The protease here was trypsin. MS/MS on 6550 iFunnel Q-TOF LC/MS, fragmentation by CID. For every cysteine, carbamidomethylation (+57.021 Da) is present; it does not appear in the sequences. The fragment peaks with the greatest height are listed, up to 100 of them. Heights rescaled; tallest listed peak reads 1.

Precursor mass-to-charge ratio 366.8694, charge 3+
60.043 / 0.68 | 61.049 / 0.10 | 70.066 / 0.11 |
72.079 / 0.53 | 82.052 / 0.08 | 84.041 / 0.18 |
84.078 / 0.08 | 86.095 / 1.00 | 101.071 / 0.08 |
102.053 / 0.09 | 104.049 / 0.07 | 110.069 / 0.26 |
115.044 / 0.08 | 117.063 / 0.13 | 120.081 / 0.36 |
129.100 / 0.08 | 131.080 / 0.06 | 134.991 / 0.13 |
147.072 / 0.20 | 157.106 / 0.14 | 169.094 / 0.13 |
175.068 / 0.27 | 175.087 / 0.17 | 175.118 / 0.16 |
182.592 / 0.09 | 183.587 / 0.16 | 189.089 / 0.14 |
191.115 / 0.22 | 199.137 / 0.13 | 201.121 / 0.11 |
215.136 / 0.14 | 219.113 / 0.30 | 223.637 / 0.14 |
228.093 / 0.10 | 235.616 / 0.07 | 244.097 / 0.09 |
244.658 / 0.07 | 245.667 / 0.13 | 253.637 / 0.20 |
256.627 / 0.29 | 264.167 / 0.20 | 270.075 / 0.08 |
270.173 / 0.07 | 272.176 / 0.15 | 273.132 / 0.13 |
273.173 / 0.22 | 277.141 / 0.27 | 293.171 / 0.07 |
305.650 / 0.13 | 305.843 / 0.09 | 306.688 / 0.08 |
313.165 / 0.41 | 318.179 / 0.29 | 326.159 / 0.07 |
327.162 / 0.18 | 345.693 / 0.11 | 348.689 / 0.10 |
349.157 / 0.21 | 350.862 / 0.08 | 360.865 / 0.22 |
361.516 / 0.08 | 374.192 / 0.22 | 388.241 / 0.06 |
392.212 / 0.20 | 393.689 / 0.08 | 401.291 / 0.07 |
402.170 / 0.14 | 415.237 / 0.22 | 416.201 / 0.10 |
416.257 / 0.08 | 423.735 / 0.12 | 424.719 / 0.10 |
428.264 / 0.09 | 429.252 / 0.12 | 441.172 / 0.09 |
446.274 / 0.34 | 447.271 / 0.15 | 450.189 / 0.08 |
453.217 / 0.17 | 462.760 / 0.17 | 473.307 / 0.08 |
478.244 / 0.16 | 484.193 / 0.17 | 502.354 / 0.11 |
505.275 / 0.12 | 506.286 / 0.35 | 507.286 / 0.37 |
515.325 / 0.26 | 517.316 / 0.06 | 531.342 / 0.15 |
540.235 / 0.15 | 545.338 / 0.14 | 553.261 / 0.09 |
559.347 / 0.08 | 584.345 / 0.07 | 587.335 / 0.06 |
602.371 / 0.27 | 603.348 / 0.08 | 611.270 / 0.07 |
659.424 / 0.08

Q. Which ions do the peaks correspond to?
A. 175.118 = y1 +R; 446.274 = y4 +ASL; 223.637 = y4^2; 559.347 = y5 +L; 462.760 = y8^2 +EHV; 506.286 = y9^2 +S; 175.068 = b2 +SS; 441.172 = b4 +EH; 540.235 = b5 +V; 327.162 = b6^2 +L; 157.106 = y1-H2O; 428.264 = y4-H2O; 429.252 = y4-NH3; 60.043 = a1; 147.072 = a2; 360.865 = p-H2O^3; 72.079 = Imm-V; 86.095 = Imm-L/I; 102.053 = Imm-E; 110.069 = Imm-H

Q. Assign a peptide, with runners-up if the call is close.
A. {"SSEHVLASLR": "95%"}